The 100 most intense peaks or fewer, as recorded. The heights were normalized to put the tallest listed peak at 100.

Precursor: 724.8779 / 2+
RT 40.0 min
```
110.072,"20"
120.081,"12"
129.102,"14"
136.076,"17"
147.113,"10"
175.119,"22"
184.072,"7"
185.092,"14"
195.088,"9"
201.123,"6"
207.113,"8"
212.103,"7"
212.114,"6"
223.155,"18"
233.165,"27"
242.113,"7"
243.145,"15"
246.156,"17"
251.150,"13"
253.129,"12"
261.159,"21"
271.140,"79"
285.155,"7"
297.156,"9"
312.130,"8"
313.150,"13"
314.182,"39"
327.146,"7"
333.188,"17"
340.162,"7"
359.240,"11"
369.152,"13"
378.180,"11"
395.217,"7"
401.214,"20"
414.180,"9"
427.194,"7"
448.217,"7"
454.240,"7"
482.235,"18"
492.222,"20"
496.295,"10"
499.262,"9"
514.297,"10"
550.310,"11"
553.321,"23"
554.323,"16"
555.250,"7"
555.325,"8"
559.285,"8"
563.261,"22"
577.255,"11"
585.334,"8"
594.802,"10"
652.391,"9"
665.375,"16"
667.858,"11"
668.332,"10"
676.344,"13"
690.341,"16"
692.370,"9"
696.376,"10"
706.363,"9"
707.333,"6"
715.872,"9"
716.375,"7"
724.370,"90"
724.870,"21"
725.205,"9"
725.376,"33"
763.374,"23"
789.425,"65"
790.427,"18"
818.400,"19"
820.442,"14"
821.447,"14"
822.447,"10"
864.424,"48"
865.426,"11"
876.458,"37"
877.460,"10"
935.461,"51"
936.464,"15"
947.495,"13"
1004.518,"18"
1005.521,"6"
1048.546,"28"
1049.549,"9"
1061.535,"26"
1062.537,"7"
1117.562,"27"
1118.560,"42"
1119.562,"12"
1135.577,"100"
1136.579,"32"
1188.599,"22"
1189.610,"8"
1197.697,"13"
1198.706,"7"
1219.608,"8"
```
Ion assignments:
147.11	y1
378.18	y3
492.22	y4
563.26	y5
676.34	y6
763.37	y7
864.42	y8
935.46	y9
1048.55	y10
1135.58	y11
314.18	b2
401.21	b3
514.30	b4
585.33	b5
129.10	y1-H2O
201.12	y2-NH3
1117.56	y11-H2O
1118.56	y11-NH3
559.29	y11-H2O++
297.16	b2-NH3
715.87	precursor-H2O++
716.38	precursor-H2O++ isotope
865.43	y8 isotope
936.46	y9 isotope
1049.55	y10 isotope
1119.56	y11-NH3 isotope
1136.58	y11 isotope
Proposed sequence: AK(gg)SLATSLANC(cam)AK (prob. 0.99)
PTMs: a diglycine remnant of ubiquitin on K2 and carbamidomethylation on C11; Elemental formula: C59H105N19O21S; Theoretical neutral mass: 1447.7453 Da; Precursor error: -2.8 ppm; Bond coverage: 10 of 12; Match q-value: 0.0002; Source protein: 60s ribosomal protein l12 (A0A0F7SSN8); Position in protein: 118-130; Species: Phaffia rhodozyma; Neutral mass: 1447.741 Da; Order not fixed by the main ion series: A1-K2, C11-A12

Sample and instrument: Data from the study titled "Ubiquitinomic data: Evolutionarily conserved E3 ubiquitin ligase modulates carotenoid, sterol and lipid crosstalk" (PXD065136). The sample analysed here came from Phaffia rhodozyma. The sample: strain: CBS 6938; genotype: wild type; material: cells; time: 12 h culture; extract: K-ε-GG ubiquitin remnant peptide enrichment. Proteins were digested with trypsin. Note that the data were acquired on Q Exactive HF-X with HCD fragmentation.